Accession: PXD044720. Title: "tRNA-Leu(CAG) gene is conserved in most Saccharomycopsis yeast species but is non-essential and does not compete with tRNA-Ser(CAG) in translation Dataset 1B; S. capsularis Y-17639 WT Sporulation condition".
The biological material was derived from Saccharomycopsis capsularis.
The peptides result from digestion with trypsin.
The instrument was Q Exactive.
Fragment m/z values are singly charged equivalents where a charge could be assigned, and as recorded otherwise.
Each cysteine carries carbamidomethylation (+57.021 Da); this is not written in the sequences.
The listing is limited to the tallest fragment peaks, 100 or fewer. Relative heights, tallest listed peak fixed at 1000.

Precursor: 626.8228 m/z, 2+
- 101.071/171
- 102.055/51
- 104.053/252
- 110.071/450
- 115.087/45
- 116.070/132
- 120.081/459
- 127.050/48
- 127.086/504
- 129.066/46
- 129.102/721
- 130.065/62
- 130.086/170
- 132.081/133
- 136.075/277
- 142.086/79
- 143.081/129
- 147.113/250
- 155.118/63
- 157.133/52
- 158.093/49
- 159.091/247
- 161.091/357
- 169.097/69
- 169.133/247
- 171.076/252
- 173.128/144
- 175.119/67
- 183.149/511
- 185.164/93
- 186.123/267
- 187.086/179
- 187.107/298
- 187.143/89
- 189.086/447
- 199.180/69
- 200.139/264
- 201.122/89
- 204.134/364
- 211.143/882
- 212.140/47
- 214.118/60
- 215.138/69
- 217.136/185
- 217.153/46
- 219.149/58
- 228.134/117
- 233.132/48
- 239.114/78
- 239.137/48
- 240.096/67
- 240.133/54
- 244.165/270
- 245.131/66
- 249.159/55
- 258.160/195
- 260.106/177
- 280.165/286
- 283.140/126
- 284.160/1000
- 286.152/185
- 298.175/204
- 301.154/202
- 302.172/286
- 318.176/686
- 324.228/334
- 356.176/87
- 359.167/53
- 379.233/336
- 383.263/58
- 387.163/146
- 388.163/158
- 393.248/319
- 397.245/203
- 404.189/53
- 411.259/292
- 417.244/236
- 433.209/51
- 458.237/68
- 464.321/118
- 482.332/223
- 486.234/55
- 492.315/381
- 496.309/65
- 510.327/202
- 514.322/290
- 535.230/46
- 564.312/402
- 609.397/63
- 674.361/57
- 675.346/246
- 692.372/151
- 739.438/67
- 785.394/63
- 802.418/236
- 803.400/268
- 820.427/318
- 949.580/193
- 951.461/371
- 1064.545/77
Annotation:
101.071: imm(Q)
104.053: imm(M)
120.081: imm(F)
129.102: y1-H2O
130.086: y1-NH3
147.113: y1
161.091: a2
171.076: b2-H2O
186.123: y2-H2O
187.107: y2-NH3
189.086: b2
204.134: y2
284.160: b3-H2O
301.154: y3-NH3
302.172: b3
318.176: y3
388.163: MQQ internal
404.189: QQF internal
417.244: y4
433.209: b4
535.230: MQQF internal
564.312: y5
675.346: y6-NH3
692.372: y6
803.400: y7-NH3
820.427: y7
951.461: y8
1064.545: y9
Leading candidate: TSLMQQFVNGK
Certainty: 99%
Mods: none
Elemental formula: C54H89N15O17S
Calculated mass: 1251.6282 Da
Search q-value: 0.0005
Precursor neutral mass: 1251.631 Da